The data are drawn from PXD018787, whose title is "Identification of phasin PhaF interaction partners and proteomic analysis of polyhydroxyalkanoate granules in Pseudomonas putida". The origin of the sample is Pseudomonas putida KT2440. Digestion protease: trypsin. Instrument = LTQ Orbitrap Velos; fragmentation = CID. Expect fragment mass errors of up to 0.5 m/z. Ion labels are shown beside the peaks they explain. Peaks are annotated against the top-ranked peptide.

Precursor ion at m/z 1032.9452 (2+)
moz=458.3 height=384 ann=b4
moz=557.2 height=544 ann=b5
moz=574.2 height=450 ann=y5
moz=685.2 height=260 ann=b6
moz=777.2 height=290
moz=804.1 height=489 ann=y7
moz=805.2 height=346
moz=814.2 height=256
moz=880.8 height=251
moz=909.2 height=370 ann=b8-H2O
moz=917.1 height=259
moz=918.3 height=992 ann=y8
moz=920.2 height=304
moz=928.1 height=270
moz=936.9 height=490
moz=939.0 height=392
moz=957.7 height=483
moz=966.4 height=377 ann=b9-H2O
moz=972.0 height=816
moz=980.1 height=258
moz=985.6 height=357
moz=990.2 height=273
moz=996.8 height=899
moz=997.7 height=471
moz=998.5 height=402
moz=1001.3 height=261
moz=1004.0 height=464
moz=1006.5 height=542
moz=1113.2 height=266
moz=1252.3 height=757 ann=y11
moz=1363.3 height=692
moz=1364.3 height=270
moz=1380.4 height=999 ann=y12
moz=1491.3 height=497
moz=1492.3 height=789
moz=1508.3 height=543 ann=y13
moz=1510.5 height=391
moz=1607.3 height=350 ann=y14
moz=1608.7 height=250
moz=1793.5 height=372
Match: (+57.02)-TNNAVQQNGYNDDGNEVR - low